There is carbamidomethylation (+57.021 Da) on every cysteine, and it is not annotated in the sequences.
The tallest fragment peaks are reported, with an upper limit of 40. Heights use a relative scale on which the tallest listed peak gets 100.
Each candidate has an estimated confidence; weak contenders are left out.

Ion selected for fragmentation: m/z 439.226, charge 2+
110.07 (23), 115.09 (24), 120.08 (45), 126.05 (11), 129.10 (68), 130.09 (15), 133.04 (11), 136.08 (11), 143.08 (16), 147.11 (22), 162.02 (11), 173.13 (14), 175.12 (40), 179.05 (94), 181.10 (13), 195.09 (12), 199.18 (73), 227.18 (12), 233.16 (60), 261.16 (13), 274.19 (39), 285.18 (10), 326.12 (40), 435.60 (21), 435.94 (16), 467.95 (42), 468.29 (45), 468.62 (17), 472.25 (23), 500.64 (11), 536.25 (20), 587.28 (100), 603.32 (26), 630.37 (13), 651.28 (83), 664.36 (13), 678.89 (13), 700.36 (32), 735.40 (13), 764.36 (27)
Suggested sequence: LLDVM(ox)DR
ID confidence: low
Runners-up: LITEMDR, very low
Observed mass: 876.437 Da
Explained peaks, taking the likeliest candidate: 175.12 (y(1)), 199.18 (a(2)), 227.18 (b(2)), 472.25 (y(4)-CH4SO), 536.25 (y(4)), 587.28 (y(5)-CH4SO), 651.28 (y(5)), 700.36 (y(6)-CH4SO), 764.36 (y(6))

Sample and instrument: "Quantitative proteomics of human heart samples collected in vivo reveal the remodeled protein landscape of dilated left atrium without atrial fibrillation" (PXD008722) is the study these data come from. Origin (species): Homo sapiens. Experimental condition: material: right atrium biopsy; clinical group: mitral valve regurgitation; fraction: 9. Enzyme: trypsin. Mass spectrometer Q Exactive, fragmentation HCD.